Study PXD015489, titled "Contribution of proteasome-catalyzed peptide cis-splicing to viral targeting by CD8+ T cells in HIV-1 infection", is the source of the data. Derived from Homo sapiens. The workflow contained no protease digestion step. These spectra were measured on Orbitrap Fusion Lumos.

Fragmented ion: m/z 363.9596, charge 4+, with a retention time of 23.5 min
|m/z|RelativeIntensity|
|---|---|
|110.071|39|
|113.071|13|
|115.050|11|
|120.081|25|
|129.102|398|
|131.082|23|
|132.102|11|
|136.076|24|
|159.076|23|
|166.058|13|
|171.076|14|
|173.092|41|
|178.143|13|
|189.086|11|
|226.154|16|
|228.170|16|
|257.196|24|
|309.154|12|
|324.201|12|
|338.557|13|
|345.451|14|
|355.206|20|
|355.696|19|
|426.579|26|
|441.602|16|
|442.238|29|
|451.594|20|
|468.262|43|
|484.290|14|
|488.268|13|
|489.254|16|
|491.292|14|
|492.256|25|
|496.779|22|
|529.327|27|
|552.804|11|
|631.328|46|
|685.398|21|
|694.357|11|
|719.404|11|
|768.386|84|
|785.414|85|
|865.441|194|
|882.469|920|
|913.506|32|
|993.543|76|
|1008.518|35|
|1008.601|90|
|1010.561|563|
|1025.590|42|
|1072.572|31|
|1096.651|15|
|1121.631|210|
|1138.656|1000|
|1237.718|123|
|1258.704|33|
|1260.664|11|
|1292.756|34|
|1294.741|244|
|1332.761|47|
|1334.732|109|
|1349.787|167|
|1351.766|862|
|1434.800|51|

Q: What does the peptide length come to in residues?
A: It contains 13 residues.

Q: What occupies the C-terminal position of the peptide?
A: Glycine, symbol G.

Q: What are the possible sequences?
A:
1) TGGVKKPHRYRPG (confidence 0.99)

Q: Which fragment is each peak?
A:
m/z 110.071: imm(H)
m/z 115.050: int. GG
m/z 131.082: a2+
m/z 136.076: imm(Y)
m/z 159.076: b2+
m/z 173.092: y2+
m/z 226.154: int. KP
m/z 228.170: int. VK
m/z 257.196: int. KK
m/z 492.256: y4+
m/z 631.328: y5-NH3+
m/z 768.386: y6-NH3+
m/z 785.414: y6+
m/z 865.441: y7-NH3+
m/z 882.469: y7+
m/z 993.543: y8-NH3+
m/z 1010.561: y8+
m/z 1121.631: y9-NH3+
m/z 1138.656: y9+
m/z 1237.718: y10+
m/z 1294.741: y11+
m/z 1334.732: y12-NH3+
m/z 1351.766: y12+

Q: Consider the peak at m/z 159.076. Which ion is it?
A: What appears at m/z 159.076 is b2+, namely the first 2 residues (TG), charge 1+.

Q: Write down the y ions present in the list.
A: y2, y4, y6, y7, y8, y9, y10, y11 and y12.

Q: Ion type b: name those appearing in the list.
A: b2.